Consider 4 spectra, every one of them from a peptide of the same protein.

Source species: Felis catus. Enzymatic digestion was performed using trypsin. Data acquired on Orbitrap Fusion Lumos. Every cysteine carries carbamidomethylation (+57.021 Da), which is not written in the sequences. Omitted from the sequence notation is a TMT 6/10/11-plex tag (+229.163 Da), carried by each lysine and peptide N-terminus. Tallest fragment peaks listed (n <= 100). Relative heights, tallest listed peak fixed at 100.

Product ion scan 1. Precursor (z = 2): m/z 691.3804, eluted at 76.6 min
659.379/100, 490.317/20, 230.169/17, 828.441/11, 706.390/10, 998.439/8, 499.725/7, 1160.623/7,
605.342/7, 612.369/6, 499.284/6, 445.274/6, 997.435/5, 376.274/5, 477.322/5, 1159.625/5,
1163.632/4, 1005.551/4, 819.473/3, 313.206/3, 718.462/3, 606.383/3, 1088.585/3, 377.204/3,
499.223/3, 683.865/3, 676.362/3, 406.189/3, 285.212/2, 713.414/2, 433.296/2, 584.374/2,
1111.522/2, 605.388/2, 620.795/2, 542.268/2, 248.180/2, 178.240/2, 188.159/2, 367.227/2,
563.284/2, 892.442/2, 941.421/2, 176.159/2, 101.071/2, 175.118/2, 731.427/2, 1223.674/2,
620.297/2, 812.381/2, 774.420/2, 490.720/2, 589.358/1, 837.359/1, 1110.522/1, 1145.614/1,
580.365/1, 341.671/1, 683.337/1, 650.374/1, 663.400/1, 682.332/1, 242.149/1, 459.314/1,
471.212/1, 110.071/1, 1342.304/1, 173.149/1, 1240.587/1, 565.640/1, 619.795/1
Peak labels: y1 = 376.274; y2 = 433.296; y3 = 490.317; y4 = 605.342; y5 = 706.390; y6 = 819.473; y7 = 1005.551; b1 = 377.204; b2 = 563.284; b3 = 676.362; b5 = 892.442; b2-64 = 499.284; b3-64 = 612.369; b4-64 = 713.414; b5-64 = 828.441; precursor-64^2 = 659.379; tag ion = 230.169
Shortlist:
#1 M[Oxidation]WITN[Deamidated]GGK (prob. 99%)

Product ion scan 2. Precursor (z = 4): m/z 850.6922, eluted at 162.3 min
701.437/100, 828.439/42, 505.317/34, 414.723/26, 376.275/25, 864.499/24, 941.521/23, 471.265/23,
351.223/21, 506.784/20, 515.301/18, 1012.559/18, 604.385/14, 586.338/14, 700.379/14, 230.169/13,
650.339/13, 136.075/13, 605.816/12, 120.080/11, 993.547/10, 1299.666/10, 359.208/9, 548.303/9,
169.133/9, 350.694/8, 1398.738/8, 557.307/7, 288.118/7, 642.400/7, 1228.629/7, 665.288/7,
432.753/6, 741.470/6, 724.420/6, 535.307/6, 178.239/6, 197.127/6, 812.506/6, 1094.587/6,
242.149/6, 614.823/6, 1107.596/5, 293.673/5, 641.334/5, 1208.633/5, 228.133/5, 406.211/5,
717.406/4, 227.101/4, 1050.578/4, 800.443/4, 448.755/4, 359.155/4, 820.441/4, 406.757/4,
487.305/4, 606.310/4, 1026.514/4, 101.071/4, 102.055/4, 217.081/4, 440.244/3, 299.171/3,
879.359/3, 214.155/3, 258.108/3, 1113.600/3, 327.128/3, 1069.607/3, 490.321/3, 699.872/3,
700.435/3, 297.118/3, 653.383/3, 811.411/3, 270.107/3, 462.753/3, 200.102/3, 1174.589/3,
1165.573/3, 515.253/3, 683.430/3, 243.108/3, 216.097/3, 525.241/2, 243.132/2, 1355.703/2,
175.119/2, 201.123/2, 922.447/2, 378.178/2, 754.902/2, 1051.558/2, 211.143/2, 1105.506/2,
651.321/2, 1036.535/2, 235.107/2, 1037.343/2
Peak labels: y1 = 376.275; y2 = 505.317; y3 = 604.385; y4 = 701.437; y4^2 = 351.223; y5 = 864.499; y5^2 = 432.753; y6 = 993.547; y7 = 1094.587; y8 = 1208.633; y9 = 1355.703; b3 = 515.301; b4 = 586.338; b5 = 700.379; b6 = 828.439; b7 = 941.521; b8 = 1012.559; b9 = 1113.600; b10 = 1228.629; b11 = 1299.666; b12 = 1398.738; y4-18 = 683.430; b6-17 = 811.411; a3 = 487.305; a6 = 800.443; int PV-28 = 169.133; int PV = 197.127; int QL-28 = 214.155; int NT = 216.097; int TD = 217.081; int VQ = 228.133; int QL = 242.149; int NQ = 243.108; int ATD-18 = 270.107; int ATD = 288.118; int AVQ = 299.171; int ATDA = 359.155; Q immonium = 101.071; E immonium = 102.055; F immonium = 120.080; Y immonium = 136.075; tag ion = 230.169
Shortlist:
#1 ADVANQLATDAVQIFGGSGFNTEYPVEK (prob. 99%)

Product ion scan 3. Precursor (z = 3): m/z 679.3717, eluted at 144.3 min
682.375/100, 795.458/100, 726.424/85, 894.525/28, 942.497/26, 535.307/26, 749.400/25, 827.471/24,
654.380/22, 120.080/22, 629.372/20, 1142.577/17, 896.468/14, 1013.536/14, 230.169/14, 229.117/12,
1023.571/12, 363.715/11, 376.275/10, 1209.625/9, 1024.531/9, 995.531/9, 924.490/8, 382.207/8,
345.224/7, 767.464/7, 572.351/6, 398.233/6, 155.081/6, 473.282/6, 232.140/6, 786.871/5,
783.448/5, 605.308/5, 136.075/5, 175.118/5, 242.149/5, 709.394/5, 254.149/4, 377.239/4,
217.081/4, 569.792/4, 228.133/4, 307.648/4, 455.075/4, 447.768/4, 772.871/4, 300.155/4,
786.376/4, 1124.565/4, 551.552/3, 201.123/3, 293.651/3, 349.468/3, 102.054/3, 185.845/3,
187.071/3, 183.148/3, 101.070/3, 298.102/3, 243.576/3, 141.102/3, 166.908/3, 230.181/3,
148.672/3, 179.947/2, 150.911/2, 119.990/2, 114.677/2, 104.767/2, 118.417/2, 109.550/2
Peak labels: y1 = 175.118; y2 = 232.140; y3 = 345.224; y4 = 473.282; y5 = 572.351; y6 = 629.372; y7 = 726.424; y7^2 = 363.715; y8 = 827.471; y9 = 942.497; y10 = 1013.536; y11 = 1142.577; b1 = 377.239; b3 = 535.307; b4 = 682.375; b5 = 795.458; b6 = 894.525; b7 = 1023.571; b9 = 1209.625; y7-17 = 709.394; y9-18 = 924.490; y10-18 = 995.531; y11-18 = 1124.565; a4 = 654.380; a5 = 767.464; int PG = 155.081; int AD = 187.071; int VE-28 = 201.123; int DT = 217.081; int VQ = 228.133; int VE = 229.117; int QI = 242.149; int PGV = 254.149; int VEA = 300.155; int PGVQ = 382.207; Q immonium = 101.070; E immonium = 102.054; F immonium = 120.080; tag ion = 230.169
Shortlist:
#1 FTGFIVEADTPGVQIGR (prob. 99%)

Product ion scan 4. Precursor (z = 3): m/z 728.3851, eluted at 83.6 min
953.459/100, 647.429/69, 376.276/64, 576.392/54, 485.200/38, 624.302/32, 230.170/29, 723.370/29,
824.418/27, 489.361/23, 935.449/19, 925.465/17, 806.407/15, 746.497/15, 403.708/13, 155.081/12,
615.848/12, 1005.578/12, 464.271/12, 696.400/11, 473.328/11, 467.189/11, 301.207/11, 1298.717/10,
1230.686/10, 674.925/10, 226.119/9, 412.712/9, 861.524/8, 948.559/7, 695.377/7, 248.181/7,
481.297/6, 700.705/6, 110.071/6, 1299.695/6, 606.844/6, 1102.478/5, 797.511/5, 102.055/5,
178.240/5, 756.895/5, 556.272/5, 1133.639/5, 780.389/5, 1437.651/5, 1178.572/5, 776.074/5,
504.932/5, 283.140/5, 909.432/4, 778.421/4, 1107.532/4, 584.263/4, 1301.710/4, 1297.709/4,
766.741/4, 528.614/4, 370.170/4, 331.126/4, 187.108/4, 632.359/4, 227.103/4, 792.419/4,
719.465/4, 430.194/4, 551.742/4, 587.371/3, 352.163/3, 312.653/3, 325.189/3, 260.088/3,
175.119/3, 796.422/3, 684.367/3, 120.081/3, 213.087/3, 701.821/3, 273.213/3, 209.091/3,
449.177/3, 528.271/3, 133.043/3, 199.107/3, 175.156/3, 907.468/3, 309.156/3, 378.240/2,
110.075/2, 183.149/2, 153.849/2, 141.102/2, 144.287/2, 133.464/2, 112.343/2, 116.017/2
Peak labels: y1 = 376.276; y2 = 489.361; y3 = 576.392; y4 = 647.429; y5 = 746.497; y6 = 861.524; y7 = 948.559; y8 = 1005.578; y10 = 1133.639; y11 = 1230.686; y11^2 = 615.848; b1 = 301.207; b2 = 464.271; b3 = 624.302; b4 = 723.370; b5 = 824.418; b6 = 953.459; b8 = 1107.532; b9 = 1178.572; b12 = 1437.651; y11-18^2 = 606.844; b5-18 = 806.407; b6-18 = 935.449; a1 = 273.213; a4 = 695.377; a5 = 796.422; a6 = 925.465; int PG = 155.081; int EP-28 = 199.107; int EP-18 = 209.091; int PGA = 226.119; int EP = 227.103; int GSD = 260.088; int PGAG = 283.140; int AGSD = 331.126; int PGAGS = 370.170; int PGAGSD = 485.200; E immonium = 102.055; C(cam) immonium = 133.043; tag ion = 230.170
Shortlist:
#1 AYCVTEPGAGSDVASIK (prob. 99%)

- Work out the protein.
  Medium-chain specific acyl-CoA dehydrogenase, mitochondrial (ALDH1A3, A0ABI7Y1A1).

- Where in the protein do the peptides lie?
  AYCVTEPGAGSDVASIK (217-233), MWITNGGK (250-257), FTGFIVEADTPGVQIGR (279-295), ADVANQLATDAVQIFGGSGFNTEYPVEK (422-449).

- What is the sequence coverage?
  covered=70; length=481 residues; coverage=15%